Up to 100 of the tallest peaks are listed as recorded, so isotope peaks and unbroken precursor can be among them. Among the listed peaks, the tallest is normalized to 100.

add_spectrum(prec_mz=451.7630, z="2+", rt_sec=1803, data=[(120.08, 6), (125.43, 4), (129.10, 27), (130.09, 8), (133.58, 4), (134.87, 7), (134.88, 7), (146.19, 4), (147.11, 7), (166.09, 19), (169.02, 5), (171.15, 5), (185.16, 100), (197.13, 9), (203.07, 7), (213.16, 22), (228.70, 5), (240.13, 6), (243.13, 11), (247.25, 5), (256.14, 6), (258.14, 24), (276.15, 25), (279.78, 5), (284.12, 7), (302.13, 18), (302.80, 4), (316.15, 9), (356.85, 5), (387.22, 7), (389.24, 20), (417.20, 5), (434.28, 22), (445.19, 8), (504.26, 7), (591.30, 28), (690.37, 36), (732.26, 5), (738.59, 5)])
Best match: LVVSDLEK - confident
Modified residues: none
Matched intensity: 71%
Bonds covered: 6 of 7
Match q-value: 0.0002
Taxon: Mus musculus
Neutral mass: 901.511 Da
Assigned peaks:
147.11 → y1
276.15 → y2
389.24 → y3
504.26 → y4
591.30 → y5
690.37 → y6
213.16 → b2
129.10 → y1-H2O
130.09 → y1-NH3
258.14 → y2-H2O
185.16 → a2
203.07 → int SD
243.13 → int LE
284.12 → int VSD-H2O
302.13 → int VSD
316.15 → int SDL
445.19 → int SDLE

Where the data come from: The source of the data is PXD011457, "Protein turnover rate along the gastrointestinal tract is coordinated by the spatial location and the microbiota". The sample was obtained from Mus musculus. Sample details: treatment: germ-free. Protease: trypsin. Fragmentation by HCD.